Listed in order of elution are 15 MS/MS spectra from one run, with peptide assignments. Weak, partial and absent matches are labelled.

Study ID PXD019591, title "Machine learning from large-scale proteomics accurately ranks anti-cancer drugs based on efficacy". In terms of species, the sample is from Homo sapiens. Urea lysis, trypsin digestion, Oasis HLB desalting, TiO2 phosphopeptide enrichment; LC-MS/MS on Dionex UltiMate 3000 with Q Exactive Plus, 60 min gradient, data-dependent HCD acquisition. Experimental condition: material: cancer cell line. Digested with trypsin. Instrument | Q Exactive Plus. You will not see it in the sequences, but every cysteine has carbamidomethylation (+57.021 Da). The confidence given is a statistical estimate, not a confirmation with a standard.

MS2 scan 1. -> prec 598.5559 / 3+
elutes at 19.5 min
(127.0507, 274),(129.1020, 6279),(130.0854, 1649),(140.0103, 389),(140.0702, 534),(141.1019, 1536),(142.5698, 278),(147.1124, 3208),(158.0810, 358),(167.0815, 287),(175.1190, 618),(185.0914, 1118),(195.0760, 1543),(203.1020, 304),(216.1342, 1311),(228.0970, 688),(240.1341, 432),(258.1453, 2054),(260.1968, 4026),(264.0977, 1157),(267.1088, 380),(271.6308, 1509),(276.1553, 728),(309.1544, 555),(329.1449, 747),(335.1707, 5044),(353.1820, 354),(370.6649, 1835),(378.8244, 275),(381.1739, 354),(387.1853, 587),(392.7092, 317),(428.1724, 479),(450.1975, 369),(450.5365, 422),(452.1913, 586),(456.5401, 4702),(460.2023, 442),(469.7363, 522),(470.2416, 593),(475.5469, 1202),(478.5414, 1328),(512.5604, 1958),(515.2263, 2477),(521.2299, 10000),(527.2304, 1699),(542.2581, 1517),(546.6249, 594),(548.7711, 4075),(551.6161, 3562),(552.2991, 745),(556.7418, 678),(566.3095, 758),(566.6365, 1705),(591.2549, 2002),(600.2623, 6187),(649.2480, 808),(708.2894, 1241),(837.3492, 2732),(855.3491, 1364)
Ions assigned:
147.11: y1
276.16: y2
203.10: y3++
542.26: y4
271.63: y4++
329.14: y5++
649.25: y10++
129.10: y1-H2O
130.09: y1-NH3
258.15: y2-H2O
387.19: y3-H2O
370.66: y6-H3PO4++
855.35: y7-H3PO4
428.17: y7-H3PO4++
556.74: y9-H3PO4++
600.26: y10-H3PO4++
460.20: internal SKED
ID: ET(ph)SVSKEDT(ph)DHEEK (possible, 55%) / ETS(ph)VSKEDT(ph)DHEEK (possible, 40%)
The fragments leave the site open.

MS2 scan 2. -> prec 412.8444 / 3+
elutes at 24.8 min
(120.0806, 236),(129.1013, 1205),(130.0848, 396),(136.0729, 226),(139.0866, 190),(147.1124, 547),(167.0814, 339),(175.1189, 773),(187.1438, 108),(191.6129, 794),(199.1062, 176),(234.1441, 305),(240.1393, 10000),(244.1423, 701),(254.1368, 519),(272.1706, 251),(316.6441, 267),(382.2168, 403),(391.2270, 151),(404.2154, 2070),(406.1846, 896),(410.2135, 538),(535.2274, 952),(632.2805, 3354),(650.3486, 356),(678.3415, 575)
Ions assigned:
175.12: y1
406.18: y3
535.23: y4
632.28: y5
316.64: y5++
244.14: b2
410.21: b4-H3PO4
254.14: b5-H3PO4++
ID: RSPS(ph)PPEACR (probable, 90%) / RS(ph)PSPPEACR (unlikely, 5%)
The fragments leave the site open.

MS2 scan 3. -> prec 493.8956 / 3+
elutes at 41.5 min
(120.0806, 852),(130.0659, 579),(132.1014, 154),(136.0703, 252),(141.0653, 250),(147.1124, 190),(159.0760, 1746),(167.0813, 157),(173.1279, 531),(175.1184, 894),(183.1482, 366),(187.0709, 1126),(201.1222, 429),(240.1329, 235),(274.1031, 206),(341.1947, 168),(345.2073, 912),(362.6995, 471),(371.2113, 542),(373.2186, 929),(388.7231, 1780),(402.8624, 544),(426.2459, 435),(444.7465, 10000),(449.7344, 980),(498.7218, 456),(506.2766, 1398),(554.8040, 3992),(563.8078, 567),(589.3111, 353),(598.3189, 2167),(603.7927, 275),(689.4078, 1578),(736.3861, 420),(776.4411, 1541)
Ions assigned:
175.12: y1
373.22: y3
498.72: y7++
603.79: y9++
402.86: y9+++
187.07: b2
274.10: b3
449.73: y7-H3PO4++
506.28: y8-H3PO4++
554.80: y9-H3PO4++
598.32: y10-H3PO4++
159.08: a2
ID: DASPINRWS(ph)PTR (confident, 98%)

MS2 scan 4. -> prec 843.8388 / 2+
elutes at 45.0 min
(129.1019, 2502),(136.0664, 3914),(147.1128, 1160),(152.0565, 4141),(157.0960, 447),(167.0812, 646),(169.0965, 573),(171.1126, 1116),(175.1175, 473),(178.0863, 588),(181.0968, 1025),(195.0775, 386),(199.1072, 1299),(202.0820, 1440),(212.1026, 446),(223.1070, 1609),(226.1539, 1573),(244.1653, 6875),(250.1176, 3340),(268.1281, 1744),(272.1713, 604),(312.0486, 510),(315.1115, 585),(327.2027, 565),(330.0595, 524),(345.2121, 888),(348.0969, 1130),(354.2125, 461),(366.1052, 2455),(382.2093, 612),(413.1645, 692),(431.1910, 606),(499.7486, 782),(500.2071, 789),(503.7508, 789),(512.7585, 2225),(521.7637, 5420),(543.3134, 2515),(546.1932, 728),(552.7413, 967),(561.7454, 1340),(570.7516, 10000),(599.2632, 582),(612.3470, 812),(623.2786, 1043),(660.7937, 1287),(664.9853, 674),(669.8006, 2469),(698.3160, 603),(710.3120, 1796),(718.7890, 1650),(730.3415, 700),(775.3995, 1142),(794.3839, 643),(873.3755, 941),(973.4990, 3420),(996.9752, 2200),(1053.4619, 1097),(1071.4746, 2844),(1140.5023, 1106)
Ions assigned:
147.11: y1
244.17: y2
345.21: y3
543.31: y5
710.31: y6
873.38: y7
1071.47: y9
718.79: y12++
129.10: y1-H2O
226.15: y2-H2O
327.20: y3-H2O
775.40: y7-H3PO4
973.50: y9-H3PO4
1053.46: y9-H2O
1140.50: y10-H3PO4
570.75: y10-H3PO4++
669.80: y12-H3PO4++
431.19: b4-H2O
223.11: a2
171.11: internal PT-CO
181.10: internal PT-H2O
199.11: internal PT
348.10: internal PTS(ph)-H2O
366.11: internal PTS(ph)
ID: YSPTS(ph)PTYS(ph)PTTPK (likely, 80%) / YSPTS(ph)PTYSPTT(ph)PK (unlikely, 10%) / YSPTS(ph)PTYSPT(ph)TPK (unlikely, 5%)
The fragments leave the site open.

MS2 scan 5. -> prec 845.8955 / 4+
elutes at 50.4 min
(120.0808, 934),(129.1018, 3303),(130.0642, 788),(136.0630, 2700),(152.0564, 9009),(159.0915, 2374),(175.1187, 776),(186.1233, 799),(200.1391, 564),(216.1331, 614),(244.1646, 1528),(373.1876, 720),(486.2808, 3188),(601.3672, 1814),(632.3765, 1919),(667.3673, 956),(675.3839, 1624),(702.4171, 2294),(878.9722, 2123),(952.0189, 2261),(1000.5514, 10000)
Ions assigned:
244.16: y2
601.37: y6
702.42: y7
952.02: y17++
1000.55: y18++
667.37: y18+++
216.13: b2
129.10: y1-H2O
200.14: internal AK
159.09: immonium W
ID: SKSS(ph)PTS(ph)PTSCTPPPRPPVLEEWTSAAKPK (unlikely, 15%) / SKSS(ph)PTSPTSCT(ph)PPPRPPVLEEWTSAAKPK (unlikely, 5%) / SKSSPTS(ph)PTSCT(ph)PPPRPPVLEEWTSAAKPK (unlikely, 5%)
The fragments leave the site open.

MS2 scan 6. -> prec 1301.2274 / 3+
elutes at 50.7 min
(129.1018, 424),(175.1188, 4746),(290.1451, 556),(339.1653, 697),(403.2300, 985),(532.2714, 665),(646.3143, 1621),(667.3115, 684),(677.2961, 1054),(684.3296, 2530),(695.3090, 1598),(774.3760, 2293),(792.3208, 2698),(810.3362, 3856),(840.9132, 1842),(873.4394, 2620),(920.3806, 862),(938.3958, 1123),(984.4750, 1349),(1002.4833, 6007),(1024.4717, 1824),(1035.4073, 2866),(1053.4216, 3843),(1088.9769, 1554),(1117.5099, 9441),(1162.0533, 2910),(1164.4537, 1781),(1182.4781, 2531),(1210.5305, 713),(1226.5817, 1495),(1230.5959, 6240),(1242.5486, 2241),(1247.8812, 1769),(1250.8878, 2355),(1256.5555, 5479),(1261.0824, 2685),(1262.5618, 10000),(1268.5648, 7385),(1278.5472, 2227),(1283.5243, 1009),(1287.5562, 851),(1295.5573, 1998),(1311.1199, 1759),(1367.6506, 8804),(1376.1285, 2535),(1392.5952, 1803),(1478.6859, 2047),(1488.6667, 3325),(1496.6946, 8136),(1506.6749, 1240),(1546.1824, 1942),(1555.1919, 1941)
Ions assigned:
175.12: y1
290.15: y2
403.23: y3
532.27: y4
646.31: y5
774.38: y6
873.44: y7
1002.48: y8
1117.51: y9
1230.60: y10
1367.65: y11
684.33: y11++
1496.69: y12
840.91: y14++
1162.05: y19++
1226.58: y20++
695.31: b6
810.34: b7
938.40: b9
1053.42: b10
984.48: y8-H2O
1478.69: y12-H2O
1261.08: y21-H3PO4++
1376.13: y23-H3PO4++
1555.19: y27-H3PO4++
339.17: b3-H2O
677.30: b6-H2O
792.32: b7-H2O
920.38: b9-H2O
1035.41: b10-H2O
1164.45: b11-H2O
1287.56: b23-H3PO4++
667.31: a6
1268.56: precursor-H3PO4+++
1295.56: precursor-NH3+++
ID: ELNSNHDGADETS(ph)EKEQQEAIEHIDEVQNEIDR (probable, 95%)

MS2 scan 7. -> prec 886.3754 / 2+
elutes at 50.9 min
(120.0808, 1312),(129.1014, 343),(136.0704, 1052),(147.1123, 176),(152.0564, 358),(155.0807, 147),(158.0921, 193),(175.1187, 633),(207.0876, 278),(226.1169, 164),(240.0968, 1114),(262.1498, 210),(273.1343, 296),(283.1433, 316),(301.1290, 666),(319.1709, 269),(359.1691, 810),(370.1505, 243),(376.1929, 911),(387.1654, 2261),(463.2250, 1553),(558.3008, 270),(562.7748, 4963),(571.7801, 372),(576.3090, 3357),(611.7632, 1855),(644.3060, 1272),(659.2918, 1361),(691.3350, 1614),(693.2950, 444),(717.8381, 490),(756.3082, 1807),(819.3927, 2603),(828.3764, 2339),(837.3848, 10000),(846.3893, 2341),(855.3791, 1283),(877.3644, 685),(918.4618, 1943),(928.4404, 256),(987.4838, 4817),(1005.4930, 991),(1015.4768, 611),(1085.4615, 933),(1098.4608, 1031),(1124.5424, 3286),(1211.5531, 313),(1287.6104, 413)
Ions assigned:
175.12: y1
262.15: y2
319.17: y3
376.19: y4
463.23: y5
576.31: y6
691.34: y7
819.39: y8
918.46: y9
1085.46: y10
611.76: y11++
693.30: y12++
240.10: b2
387.17: b3
158.09: y1-NH3
558.30: y6-H2O
987.48: y10-H3PO4
1124.54: y11-H3PO4
562.77: y11-H3PO4++
1287.61: y12-H3PO4
644.31: y12-H3PO4++
717.84: y13-H3PO4++
756.31: b6-H3PO4
855.38: b7-H3PO4
1098.46: b9-H3PO4
1211.55: b10-H3PO4
359.17: a3
837.38: precursor-H3PO4++
877.36: precursor-H2O++
273.13: internal YH-CO
301.13: internal YH
120.08: immonium F
ID: (pyro)-QQFYHS(ph)VQDLSGGSR (confident, 99%)

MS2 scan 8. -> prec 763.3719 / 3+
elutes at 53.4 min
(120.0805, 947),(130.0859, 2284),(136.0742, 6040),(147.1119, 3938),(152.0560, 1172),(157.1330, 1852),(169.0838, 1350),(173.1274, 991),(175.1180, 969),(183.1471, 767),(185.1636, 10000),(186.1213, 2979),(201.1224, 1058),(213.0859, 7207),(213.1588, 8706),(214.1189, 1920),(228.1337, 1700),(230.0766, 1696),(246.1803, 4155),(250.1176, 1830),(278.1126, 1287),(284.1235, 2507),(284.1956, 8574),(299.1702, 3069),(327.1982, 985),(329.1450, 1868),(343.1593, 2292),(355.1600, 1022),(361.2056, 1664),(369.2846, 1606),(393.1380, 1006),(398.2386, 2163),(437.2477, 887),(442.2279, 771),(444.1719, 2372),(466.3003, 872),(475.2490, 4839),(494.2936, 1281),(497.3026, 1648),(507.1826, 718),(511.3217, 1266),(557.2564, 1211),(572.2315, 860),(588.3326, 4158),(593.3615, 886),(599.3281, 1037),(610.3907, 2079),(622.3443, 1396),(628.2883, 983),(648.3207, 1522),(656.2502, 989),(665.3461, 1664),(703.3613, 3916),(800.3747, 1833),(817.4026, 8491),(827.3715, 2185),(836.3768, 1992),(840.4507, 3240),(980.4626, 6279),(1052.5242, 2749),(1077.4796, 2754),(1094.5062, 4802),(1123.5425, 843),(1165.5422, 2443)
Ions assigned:
147.11: y1
246.18: y2
361.21: y3
475.25: y4
588.33: y5
703.36: y6
817.40: y7
980.46: y8
1094.51: y9
1165.54: y10
213.16: b2
284.20: b3
511.32: b5
610.39: b6
840.45: b8
1052.52: b10
130.09: y1-NH3
800.37: y7-NH3
1077.48: y9-NH3
494.29: b5-NH3
593.36: b6-NH3
185.16: a2
186.12: internal NV-CO
213.09: internal DP
214.12: internal NV
228.13: internal IN
230.08: internal ND
250.12: internal NY-CO
278.11: internal NY
284.12: internal PDA
299.17: internal AIN
329.15: internal NVD
343.16: internal NDI
355.16: internal PDAA
393.14: internal YND
398.24: internal AINV
442.23: internal INVD
444.17: internal NVDD
507.18: internal NYND
136.07: immonium Y
ID: VIAINVDDPDAANYNDINDVK (confident, 99%)

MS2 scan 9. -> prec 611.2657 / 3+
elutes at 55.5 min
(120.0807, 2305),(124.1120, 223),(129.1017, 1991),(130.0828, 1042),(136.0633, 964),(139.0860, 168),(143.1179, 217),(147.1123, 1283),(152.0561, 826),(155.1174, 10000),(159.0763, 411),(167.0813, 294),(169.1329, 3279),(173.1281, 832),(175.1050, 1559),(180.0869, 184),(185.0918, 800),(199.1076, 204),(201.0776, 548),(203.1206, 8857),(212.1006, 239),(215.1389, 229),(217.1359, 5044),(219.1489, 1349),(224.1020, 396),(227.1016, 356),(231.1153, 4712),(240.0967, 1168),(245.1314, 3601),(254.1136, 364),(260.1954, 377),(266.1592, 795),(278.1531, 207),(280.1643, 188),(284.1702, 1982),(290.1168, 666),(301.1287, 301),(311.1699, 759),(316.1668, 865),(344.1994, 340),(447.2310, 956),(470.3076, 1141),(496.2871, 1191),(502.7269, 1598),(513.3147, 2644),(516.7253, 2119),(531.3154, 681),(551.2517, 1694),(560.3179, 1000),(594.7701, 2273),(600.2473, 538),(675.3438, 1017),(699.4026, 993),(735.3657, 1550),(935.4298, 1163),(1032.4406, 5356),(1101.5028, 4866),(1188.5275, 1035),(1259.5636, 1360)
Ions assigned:
147.11: y1
284.17: y2
447.23: y3
560.32: y4
675.34: y5
935.43: y7
600.25: y9++
231.12: b2
344.20: b3
129.10: y1-H2O
266.16: y2-H2O
502.73: y8-H3PO4++
1101.50: y9-H3PO4
551.25: y9-H3PO4++
1188.53: y10-H3PO4
594.77: y10-H3PO4++
1259.56: y11-H3PO4
203.12: a2
290.12: internal MAS
316.17: internal LMA
ID: VMLMASPS(ph)MEDLYHK (confident, 99%)

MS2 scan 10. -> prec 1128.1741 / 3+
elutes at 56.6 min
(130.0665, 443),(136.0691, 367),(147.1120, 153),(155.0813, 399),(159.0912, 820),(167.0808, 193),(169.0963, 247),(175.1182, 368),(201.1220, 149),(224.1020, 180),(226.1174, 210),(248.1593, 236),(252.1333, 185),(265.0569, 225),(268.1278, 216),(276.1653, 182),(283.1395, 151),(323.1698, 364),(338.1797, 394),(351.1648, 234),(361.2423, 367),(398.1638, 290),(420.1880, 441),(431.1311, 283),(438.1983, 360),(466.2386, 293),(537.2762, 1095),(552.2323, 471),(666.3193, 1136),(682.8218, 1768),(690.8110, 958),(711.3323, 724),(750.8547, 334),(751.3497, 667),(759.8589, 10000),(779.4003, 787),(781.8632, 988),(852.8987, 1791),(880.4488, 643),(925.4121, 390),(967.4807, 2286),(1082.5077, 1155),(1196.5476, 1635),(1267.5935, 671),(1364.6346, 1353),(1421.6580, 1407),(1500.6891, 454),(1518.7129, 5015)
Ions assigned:
175.12: y1
338.18: y2
466.24: y3
537.28: y4
666.32: y5
779.40: y6
880.45: y7
967.48: y8
1082.51: y9
1196.55: y10
1267.59: y11
1364.63: y12
682.82: y12++
1421.66: y13
711.33: y13++
1518.71: y14
759.86: y14++
852.90: y15++
265.06: b2
1500.69: y14-H2O
750.85: y14-H2O++
751.35: y14-NH3++
167.08: b2-H3PO4
268.13: b3-H3PO4
690.81: b13-H3PO4++
155.08: internal PG
169.10: internal PA
201.12: internal LS
226.12: internal GPA
252.13: internal PGP
283.14: internal PAN
323.17: internal PGPA
398.16: internal PAND
159.09: immonium W
ID: S(ph)PTTSPIYHNGQDLSWPGPANDSTLEAQYR (probable, 85%) / SPTTS(ph)PIYHNGQDLSWPGPANDSTLEAQYR (unlikely, 10%)
The fragments leave the site open.

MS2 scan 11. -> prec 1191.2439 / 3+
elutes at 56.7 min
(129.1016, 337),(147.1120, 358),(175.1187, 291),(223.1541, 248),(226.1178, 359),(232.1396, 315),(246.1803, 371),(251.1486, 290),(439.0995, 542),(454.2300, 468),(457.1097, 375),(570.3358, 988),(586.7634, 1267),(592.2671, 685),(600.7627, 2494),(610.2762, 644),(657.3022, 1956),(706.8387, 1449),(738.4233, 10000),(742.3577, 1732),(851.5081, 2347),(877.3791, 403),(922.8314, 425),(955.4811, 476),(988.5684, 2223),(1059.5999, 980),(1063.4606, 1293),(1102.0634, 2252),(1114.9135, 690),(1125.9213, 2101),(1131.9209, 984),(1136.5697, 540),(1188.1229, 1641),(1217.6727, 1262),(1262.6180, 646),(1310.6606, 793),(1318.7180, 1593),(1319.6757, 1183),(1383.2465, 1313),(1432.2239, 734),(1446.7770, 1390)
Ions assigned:
175.12: y1
232.14: y2
570.34: y6
738.42: y8
851.51: y9
988.57: y10
1059.60: y11
1217.67: y13
1318.72: y14
1446.78: y15
1102.06: y22++
1063.46: b18++
1136.57: y23-H3PO4++
610.28: b6-H3PO4
223.15: internal HL-CO
226.12: internal PQ
251.15: internal HL
454.23: internal PQLD
ID: SS(ph)PQLDPLRKS(ph)PTMEQAVQTASAHLPAPAAVGR (possible, 60%) / S(ph)SPQLDPLRKS(ph)PTMEQAVQTASAHLPAPAAVGR (unlikely, 30%)
The fragments leave the site open.

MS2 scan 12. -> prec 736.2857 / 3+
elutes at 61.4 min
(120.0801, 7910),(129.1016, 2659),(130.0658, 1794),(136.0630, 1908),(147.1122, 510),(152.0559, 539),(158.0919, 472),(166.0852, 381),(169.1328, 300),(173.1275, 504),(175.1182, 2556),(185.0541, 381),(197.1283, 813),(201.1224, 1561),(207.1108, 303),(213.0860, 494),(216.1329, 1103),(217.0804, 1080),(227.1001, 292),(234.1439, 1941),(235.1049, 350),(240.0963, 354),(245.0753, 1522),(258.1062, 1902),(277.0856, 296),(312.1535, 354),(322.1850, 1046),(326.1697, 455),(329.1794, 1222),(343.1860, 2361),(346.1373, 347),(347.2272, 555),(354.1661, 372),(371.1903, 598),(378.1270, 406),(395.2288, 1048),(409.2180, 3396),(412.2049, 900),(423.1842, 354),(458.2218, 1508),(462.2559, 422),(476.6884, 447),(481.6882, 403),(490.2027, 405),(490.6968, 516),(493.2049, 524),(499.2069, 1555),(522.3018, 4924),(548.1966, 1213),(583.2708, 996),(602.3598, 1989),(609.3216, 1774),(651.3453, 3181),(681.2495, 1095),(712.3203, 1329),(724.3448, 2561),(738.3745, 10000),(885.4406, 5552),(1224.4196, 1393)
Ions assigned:
175.12: y1
322.19: y2
409.22: y3
522.30: y4
651.35: y5
738.37: y6
885.44: y7
343.19: b2
681.25: b5
158.09: y1-NH3
412.20: b3-H3PO4
583.27: b5-H3PO4
548.20: b9-H3PO4++
1224.42: b10-H3PO4
173.13: internal LS-CO
201.12: internal LS
207.11: internal FS-CO
217.08: internal TD
235.10: internal FS
245.08: internal DE
120.08: immonium F
ID: RWS(ph)GNES(ph)TDEFSELSFR (possible, 55%) / RWS(ph)GNEST(ph)DEFSELSFR (possible, 45%)
The fragments leave the site open.

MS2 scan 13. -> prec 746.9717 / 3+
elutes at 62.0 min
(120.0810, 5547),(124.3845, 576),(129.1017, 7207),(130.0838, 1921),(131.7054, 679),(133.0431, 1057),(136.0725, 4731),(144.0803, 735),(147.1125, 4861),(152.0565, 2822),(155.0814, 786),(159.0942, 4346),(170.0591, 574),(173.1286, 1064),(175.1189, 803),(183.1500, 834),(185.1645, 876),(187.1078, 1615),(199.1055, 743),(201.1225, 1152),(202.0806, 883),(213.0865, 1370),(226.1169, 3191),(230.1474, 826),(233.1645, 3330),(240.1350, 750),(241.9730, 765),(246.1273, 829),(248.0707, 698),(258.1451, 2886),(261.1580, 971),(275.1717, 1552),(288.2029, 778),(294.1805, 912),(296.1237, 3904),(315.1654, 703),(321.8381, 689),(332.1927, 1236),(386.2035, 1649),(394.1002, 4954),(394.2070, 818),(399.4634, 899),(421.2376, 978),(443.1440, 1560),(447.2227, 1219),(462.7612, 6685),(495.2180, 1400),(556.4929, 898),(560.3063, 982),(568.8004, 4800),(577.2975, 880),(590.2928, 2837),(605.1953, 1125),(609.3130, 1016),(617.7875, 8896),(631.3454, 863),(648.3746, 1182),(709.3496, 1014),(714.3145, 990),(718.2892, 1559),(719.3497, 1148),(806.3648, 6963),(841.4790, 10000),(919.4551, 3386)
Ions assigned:
147.11: y1
275.17: y2
590.29: y4
719.35: y5
806.36: y6
919.46: y7
202.08: b2
129.10: y1-H2O
130.08: y1-NH3
258.15: y2-NH3
386.20: y3-H2O
605.20: b6-H2O
718.29: b7-H2O
714.31: precursor-H3PO4+++
133.04: immonium C(cam)
159.09: immonium W
ID: SNSCSSISVAS(ph)CISEWEQK (possible, 55%) / SNSCSSIS(ph)VASCISEWEQK (unlikely, 5%) / SNS(ph)CSSISVASCISEWEQK (unlikely, 5%) / SNSCS(ph)SISVASCISEWEQK (unlikely, 5%)
The fragments leave the site open.

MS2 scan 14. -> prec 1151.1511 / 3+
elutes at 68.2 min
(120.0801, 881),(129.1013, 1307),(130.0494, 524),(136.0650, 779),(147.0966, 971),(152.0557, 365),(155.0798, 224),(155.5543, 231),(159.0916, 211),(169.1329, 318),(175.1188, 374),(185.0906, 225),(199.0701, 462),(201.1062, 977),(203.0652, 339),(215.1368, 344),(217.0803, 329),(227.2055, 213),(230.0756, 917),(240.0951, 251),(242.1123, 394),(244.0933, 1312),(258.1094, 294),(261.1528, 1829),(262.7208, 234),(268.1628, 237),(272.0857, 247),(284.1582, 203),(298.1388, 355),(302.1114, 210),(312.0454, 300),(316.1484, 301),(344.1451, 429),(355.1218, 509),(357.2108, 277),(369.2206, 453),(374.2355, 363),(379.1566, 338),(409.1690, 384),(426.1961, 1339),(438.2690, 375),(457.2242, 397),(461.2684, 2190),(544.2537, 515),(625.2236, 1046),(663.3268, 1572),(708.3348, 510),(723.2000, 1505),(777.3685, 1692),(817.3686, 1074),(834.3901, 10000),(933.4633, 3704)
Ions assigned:
261.15: y2
374.24: y3
461.27: y4
663.33: y6
777.37: y7
834.39: y8
933.46: y9
457.22: b4
544.25: b5
129.10: y1-H2O
357.21: y3-NH3
817.37: y8-NH3
185.09: internal PS
203.07: internal DS
298.14: internal LDS-H2O
316.15: internal LDS
344.15: internal DLD
120.08: immonium F
ID: LDLDSSTASFDPPSDMDS(ph)EAEDLVGNSDSLNK (unlikely, 25%) / LDLDSSTAS(ph)FDPPSDMDSEAEDLVGNSDSLNK (unlikely, 20%) / LDLDSS(ph)TASFDPPSDMDSEAEDLVGNSDSLNK (unlikely, 15%) / LDLDSSTASFDPPS(ph)DMDSEAEDLVGNSDSLNK (unlikely, 15%)
The fragments leave the site open.

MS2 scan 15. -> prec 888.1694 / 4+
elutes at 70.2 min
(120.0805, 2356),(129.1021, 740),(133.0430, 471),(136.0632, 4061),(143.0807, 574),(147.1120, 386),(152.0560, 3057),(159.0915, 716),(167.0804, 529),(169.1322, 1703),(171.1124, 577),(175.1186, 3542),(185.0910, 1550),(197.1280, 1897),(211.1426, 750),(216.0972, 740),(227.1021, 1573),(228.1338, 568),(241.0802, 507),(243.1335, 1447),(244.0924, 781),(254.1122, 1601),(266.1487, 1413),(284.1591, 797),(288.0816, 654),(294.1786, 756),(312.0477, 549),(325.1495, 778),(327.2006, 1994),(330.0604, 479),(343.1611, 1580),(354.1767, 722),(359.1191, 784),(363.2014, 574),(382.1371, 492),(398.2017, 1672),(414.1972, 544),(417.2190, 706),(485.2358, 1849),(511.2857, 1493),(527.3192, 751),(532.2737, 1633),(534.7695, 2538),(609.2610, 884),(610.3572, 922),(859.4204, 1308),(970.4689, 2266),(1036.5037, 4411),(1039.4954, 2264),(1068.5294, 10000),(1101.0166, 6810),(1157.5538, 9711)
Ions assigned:
175.12: y1
532.27: y4
1068.53: y9
534.77: y9++
1036.50: y17++
1101.02: y18++
1157.55: y19++
382.14: b3
609.26: b5
970.47: y16-NH3++
284.16: b3-H3PO4
398.20: b4-H3PO4
511.29: b5-H3PO4
610.36: b6-H3PO4
1039.50: b11-H3PO4
143.08: internal AA
171.11: internal VA
216.10: internal TN
228.13: internal NL
243.13: internal LE
244.09: internal DQ
288.08: internal GDD
327.20: internal NLV
343.16: internal QVD
359.12: internal AGDD
ID: S(ph)LTNLVAAGDDVLEDQEILMHHPPQVDELDR (likely, 65%) / SLT(ph)NLVAAGDDVLEDQEILMHHPPQVDELDR (unlikely, 25%)
The fragments leave the site open.